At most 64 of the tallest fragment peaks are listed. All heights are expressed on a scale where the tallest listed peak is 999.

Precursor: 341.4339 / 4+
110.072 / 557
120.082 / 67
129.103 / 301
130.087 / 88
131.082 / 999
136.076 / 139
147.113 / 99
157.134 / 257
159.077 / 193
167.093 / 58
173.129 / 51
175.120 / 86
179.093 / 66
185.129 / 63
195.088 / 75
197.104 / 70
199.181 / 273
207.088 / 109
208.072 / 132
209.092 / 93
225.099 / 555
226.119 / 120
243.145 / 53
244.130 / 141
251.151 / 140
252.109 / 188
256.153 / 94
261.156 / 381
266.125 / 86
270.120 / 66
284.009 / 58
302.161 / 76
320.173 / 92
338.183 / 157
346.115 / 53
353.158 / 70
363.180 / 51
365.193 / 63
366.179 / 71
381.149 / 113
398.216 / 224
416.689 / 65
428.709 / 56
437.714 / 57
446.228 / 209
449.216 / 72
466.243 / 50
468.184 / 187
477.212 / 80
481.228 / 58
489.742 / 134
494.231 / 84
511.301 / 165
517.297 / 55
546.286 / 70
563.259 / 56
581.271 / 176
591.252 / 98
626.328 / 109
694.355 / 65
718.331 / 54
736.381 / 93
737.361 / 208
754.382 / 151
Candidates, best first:
  SALLSHQDIHNK (99%)
Mods: none | Formula: C58H95N19O19 | Share of listed intensity explained: 73% | Cleavages seen: 10 of 11 | From protein: Zinc finger protein with KRAB and SCAN domains 8 (ZKSCAN8, Q15776) | Residues: 363-374 | Stretches of unproven order: S1-A2
Ions assigned: immonium H = 110.072, y1-H2O = 129.103, y1-NH3 = 130.087, y2++ = 131.082, y1 = 147.113, internal AL-CO = 157.134, b2 = 159.077, internal AL = 185.129, internal SH-CO = 197.104, internal SH-H2O = 207.088, internal SH = 225.099, y2-H2O = 243.145, y2-NH3 = 244.130, internal IH = 251.151, internal HN = 252.109, y4++ = 256.153, y2 = 261.156, internal HQ = 266.125, internal LSH-H2O = 320.173, internal LSH = 338.183, internal SHQ = 353.158, internal IHN = 365.193, internal DIH = 366.179, y3 = 398.216, y7-NH3++ = 437.714, y7++ = 446.228, internal LSHQ = 466.243, internal SHQD = 468.184, y8-NH3++ = 481.228, y8++ = 489.742, y4 = 511.301, y9++ = 546.286, y5 = 626.328, y6-H2O = 736.381, y6-NH3 = 737.361, y6 = 754.382

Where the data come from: The sample derives from Homo sapiens. Cleavage enzyme: trypsin. The fragmentation method was HCD.